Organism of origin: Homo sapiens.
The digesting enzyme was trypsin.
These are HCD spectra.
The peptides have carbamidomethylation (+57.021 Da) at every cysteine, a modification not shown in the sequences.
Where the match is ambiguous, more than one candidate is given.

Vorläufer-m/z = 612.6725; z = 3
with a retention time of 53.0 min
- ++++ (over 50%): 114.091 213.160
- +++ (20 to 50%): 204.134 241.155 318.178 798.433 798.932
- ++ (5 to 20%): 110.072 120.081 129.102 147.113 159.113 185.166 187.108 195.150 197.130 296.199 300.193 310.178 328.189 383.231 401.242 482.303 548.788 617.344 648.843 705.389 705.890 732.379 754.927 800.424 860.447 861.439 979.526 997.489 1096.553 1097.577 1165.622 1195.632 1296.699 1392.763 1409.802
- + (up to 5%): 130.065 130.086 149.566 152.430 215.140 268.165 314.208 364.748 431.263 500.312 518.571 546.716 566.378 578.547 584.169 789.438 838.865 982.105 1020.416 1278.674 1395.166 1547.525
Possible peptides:
1. [+42.0106]-VVSVLTVVHQDWLNGK (almost certain, 99%)
Molecular formula: C84H134N22O24 | Monoisotopic mass: 1834.9941 Da | Mass error: +0.8 ppm | Source protein: Immunoglobulin heavy constant gamma 2 (IGHG2, P01859) | Protein positions: 181-196 | Observed mass: 1834.996 Da | Order not fixed by the main ion series: V1-V2
Peak annotations: [(114.091, "a1"), (213.160, "a2"), (798.932, "y14^2+ M+1"), (241.155, "b2"), (798.433, "y14^2+"), (204.134, "y2"), (318.178, "y3"), (187.108, "y2-NH3"), (997.489, "y8"), (1096.553, "y9"), (705.890, "y12^2+ M+1"), (310.178, "b3-H2O"), (648.843, "y11^2+"), (860.447, "y7"), (401.242, "int(SVLT)"), (328.189, "b3"), (300.193, "a3"), (296.199, "int(VLT-H2O)"), (147.113, "y1"), (1296.699, "y11"), (705.389, "y12^2+"), (548.788, "y9^2+"), (129.102, "y1-H2O"), (1195.632, "y10"), (754.927, "y13^2+"), (110.072, "Imm-H"), (617.344, "y5"), (197.130, "int(LT-H2O)"), (732.379, "y6"), (431.263, "y4"), (314.208, "int(VLT)"), (789.438, "y14-H2O^2+"), (215.140, "int(LT)"), (130.086, "y1-NH3"), (1278.674, "y11-H2O")]